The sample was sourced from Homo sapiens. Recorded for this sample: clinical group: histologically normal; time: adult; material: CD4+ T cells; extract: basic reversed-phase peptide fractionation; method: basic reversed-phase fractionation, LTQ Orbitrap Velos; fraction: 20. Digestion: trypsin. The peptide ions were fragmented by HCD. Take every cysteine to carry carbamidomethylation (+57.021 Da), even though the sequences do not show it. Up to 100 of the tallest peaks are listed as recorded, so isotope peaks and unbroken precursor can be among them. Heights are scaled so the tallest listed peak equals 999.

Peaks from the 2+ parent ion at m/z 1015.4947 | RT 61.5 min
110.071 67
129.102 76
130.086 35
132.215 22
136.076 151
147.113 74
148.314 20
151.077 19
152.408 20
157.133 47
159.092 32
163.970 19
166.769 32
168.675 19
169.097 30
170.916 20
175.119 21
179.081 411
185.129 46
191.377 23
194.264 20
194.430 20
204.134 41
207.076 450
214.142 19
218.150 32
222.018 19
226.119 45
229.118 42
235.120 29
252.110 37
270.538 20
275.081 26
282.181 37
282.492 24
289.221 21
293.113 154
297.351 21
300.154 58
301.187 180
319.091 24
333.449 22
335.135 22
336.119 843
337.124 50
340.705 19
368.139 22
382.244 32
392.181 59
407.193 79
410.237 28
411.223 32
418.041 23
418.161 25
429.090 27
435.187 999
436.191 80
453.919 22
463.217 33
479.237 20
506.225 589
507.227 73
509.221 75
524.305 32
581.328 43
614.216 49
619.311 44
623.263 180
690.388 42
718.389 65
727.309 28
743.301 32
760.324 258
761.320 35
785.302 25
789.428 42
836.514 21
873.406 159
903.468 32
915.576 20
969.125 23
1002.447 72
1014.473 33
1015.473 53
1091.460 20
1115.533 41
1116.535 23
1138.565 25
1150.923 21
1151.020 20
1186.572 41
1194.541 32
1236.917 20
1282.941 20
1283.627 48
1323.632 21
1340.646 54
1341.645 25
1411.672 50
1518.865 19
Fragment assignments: 110.071 [Imm-H]; 129.102 [y1-18]; 130.086 [y1-17]; 136.076 [Imm-Y]; 147.113 [y1]; 157.133 [internal-AL-28]; 169.097 [internal-PA]; 179.081 [a1]; 185.129 [internal-AL]; 207.076 [b1]; 218.150 [y2]; 226.119 [internal-AGP]; 229.118 [internal-EV]; 252.110 [internal-HN]; 275.081 [internal-NC]; 282.181 [internal-PAL]; 300.154 [internal-EVA]; 336.119 [b2]; 337.124 [b2 isotope]; 407.193 [a3]; 411.223 [internal-PALE]; 435.187 [b3]; 436.191 [b3 isotope]; 506.225 [b4]; 507.227 [b4 isotope]; 509.221 [y4]; 524.305 [internal-PALEL]; 619.311 [b5]; 623.263 [y5]; 743.301 [y6-17]; 760.324 [y6]; 761.320 [y6 isotope]; 873.406 [y7]; 1002.447 [y8]; 1115.533 [y9]; 1116.535 [y9 isotope]; 1186.572 [y10]; 1283.627 [y11]; 1340.646 [y12]; 1341.645 [y12 isotope]; 1411.672 [y13]
Sequence: (+43.01)-YEVALAGPALELHNCMAK - 0.99
PTMs: carbamylation on the N-terminus
Elemental formula: C88H140N24O27S2
Calculated monoisotopic mass: 2028.9761 Da
Intensity explained: 75%
Cleavages seen: 16 of 17
Protein: BRISC and BRCA1-A complex member 1 (BABAM1, Q9NWV8)
Location: 280-297
Order not fixed by the main ion series: C15-M16